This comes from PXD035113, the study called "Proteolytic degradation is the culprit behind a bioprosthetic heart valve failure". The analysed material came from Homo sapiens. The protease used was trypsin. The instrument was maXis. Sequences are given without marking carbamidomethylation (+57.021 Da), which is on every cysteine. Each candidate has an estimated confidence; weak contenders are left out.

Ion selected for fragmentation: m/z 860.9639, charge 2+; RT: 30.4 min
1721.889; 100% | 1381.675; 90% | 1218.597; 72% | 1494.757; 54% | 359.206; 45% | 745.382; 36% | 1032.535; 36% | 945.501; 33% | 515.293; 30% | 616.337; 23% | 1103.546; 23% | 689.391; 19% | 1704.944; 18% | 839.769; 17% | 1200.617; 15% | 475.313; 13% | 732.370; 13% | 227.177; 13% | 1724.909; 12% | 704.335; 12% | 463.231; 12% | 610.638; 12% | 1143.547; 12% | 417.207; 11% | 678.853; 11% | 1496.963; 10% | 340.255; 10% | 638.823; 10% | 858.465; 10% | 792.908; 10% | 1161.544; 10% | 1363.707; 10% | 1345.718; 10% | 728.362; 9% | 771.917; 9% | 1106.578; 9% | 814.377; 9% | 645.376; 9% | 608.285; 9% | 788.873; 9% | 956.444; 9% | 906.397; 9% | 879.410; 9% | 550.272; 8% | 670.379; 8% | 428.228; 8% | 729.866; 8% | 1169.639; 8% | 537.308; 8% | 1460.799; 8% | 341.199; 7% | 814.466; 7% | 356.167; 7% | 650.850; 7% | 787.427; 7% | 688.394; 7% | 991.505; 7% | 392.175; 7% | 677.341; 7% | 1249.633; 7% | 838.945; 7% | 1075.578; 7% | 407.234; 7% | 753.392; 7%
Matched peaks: -
Candidate: no confident match
Observed mass: 1719.913 Da